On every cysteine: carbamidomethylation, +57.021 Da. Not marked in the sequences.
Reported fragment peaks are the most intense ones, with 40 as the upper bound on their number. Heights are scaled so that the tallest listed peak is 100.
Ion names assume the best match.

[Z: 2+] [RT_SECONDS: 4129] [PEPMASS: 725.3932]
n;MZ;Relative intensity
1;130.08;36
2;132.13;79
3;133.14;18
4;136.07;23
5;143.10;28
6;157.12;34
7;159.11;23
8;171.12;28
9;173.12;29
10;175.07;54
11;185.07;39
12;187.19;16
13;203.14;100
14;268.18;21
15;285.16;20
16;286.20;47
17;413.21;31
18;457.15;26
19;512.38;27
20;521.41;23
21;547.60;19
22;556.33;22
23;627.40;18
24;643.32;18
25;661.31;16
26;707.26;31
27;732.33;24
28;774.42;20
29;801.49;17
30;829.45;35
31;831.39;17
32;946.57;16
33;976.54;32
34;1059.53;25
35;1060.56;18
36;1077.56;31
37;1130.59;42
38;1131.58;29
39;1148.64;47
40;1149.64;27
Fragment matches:
* 132.13 = y1+ +L
* 829.45 = b7+
* 976.54 = b8+ +F
* 1077.56 = b9+ +T
* 1148.64 = b10+ +A
* 285.16 = y3-NH3+
* 286.20 = b3-H2O+
* 1059.53 = b9-H2O+
* 1130.59 = b10-H2O+
* 175.07 = a2+
* 801.49 = a7+
* 185.07 = b2-H2O+ or y2-H2O+
* 203.14 = y2+ or b2+
* 1149.64 = b10+ isotope
Candidate: TTTLFQHFTAVAL
Confidence: 0.98
Modifications: none; Theoretical neutral mass: 1448.7664 Da; Precursor mass error: +3.8 ppm; Intensity explained: 49%; Bond coverage: 5 of 12; Source protein: Protoheme IX farnesyltransferase, mitochondrial (Tb05.30H13.320, Q57VD2); Species: Trypanosoma brucei; Precursor neutral mass: 1448.772 Da

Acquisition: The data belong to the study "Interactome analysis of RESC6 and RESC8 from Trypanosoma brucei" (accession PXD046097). Species: Trypanosoma brucei. The digestion used trypsin. Fragment spectra were generated by HCD and measured on Orbitrap Fusion Lumos. Expect fragment mass errors of up to 0.5 m/z.